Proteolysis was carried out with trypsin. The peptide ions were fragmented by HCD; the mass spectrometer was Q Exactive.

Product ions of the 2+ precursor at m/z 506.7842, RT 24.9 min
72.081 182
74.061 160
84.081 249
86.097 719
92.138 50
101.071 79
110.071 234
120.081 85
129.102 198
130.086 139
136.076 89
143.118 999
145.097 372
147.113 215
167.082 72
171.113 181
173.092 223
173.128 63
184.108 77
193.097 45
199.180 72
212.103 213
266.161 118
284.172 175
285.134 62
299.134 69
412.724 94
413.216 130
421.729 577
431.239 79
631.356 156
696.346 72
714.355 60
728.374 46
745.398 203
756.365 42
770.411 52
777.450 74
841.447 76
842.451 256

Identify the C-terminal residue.
K = lysine.

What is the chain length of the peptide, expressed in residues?
It contains 9 residues.

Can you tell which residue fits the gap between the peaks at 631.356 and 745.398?
The gap amounts to 114.042; the matching residue is asparagine (N) at residue mass 114.043.

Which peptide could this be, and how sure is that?
GLPNSLFHK
Estimated probability: 99%

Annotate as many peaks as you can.
* 84.081 = imm(K-NH3)
* 86.097 = imm(L/I)
* 110.071 = imm(H)
* 120.081 = imm(F)
* 129.102 = y1-H2O
* 130.086 = y1-NH3
* 143.118 = a2
* 147.113 = y1
* 171.113 = b2
* 184.108 = internal PN-CO
* 212.103 = internal PN
* 266.161 = y2-H2O
* 284.172 = y2
* 285.134 = internal FH
* 299.134 = internal PNS
* 412.724 = y7-H2O 2+
* 413.216 = y7-NH3 2+
* 421.729 = y7 2+
* 431.239 = y3
* 631.356 = y5
* 696.346 = internal PNSLFH
* 728.374 = y6-NH3
* 745.398 = y6
* 842.451 = y7

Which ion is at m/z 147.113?
For m/z 147.113, the assignment is y1: the last residue (K), charge 1+.

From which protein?
Lipoprotein (Cthe_1098, A3DEF1, Acetivibrio thermocellus), residues 157 to 165.